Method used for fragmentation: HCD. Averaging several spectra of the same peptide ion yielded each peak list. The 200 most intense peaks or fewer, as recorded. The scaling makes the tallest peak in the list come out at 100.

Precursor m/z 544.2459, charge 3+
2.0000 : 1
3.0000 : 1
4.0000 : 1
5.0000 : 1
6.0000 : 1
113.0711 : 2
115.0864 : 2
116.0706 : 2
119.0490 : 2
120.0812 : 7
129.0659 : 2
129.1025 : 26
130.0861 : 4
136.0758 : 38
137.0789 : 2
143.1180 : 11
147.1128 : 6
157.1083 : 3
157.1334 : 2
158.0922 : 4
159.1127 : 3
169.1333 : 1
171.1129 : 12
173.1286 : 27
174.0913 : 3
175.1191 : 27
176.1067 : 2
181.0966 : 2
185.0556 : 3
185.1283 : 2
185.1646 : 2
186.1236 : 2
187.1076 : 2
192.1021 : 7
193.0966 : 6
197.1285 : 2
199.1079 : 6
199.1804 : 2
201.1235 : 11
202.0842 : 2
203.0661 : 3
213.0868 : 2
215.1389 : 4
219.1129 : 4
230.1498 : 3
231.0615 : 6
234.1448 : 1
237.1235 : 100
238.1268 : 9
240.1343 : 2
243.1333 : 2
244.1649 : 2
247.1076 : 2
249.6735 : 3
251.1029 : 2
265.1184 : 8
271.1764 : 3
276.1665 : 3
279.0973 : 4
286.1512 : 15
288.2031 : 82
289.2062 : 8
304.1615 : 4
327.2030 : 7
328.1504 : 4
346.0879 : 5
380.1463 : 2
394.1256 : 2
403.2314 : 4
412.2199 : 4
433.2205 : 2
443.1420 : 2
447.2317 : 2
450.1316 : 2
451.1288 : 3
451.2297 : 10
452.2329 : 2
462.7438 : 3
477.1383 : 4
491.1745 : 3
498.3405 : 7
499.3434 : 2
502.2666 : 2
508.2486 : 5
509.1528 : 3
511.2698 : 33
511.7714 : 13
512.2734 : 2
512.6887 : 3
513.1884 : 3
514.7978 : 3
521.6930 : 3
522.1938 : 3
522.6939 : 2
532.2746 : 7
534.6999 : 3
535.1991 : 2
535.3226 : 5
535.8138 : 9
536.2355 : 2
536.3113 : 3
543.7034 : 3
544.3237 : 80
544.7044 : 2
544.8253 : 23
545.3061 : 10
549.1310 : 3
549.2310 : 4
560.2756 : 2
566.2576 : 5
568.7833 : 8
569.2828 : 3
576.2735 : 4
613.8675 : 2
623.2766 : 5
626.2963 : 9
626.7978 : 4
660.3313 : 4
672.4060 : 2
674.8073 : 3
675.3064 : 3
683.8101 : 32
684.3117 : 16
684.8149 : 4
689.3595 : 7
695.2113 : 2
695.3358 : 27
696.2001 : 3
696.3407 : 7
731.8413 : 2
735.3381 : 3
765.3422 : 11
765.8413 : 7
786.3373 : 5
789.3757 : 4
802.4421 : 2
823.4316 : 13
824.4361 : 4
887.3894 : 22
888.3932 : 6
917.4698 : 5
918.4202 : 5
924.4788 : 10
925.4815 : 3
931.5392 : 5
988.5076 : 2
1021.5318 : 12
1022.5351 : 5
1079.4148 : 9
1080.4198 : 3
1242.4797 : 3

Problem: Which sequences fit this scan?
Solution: TYDDDPTKYQ[Deamidated]DLR (almost certain, 99%)

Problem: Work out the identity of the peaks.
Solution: y1 +R 175.1191 | y2 +L 288.2031 | y3 +D 403.2314 | y4 +Q[Deamidated] 532.2746 | y5 +Y 695.3358 | y6 +K 823.4316 | y6^2 412.2199 | y7 +T 924.4788 | y7^2 462.7438 | y8 +P 1021.5318 | y8^2 511.2698 | y9^2 +D 568.7833 | y10^2 +D 626.2963 | y11^2 +D 683.8101 | y12^2 +Y 765.3422 | b2 +TY 265.1184 | b3 +D 380.1463 | y1-H2O 157.1083 | y1-NH3 158.0922 | y2-NH3 271.1764 | y8-H2O^2 502.2666 | y9-NH3^2 560.2756 | y11-H2O^2 674.8073 | b2-H2O 247.1076 | a2 237.1235 | internal-PT-CO 171.1129 | internal-PT-H2O 181.0966 | internal-PT 199.1079 | internal-DD-CO 203.0661 | internal-DP 213.0868 | internal-TK 230.1498 | internal-DD 231.0615 | internal-YD-CO 251.1029 | internal-YD 279.0973 | internal-PTK 327.2030 | internal-DDD 346.0879 | internal-YDD 394.1256 | internal-DDDP 443.1420 | internal-YDDD 509.1528 | internal-KYQ[Deamidated]D 536.2355 | imm(Y) 136.0758 | imm(Y)+i 137.0789 | a2+i 238.1268 | y2+i 289.2062 | y8^2+i 511.7714 | y8^2+2i 512.2734 | y9^2+i 569.2828 | y10^2+i 626.7978 | y11-H2O^2+i 675.3064 | y11^2+i 684.3117 | y11^2+2i 684.8149 | y5+i 696.3407 | y12^2+i 765.8413 | y6+i 824.4361 | y7+i 925.4815 | y8+i 1022.5351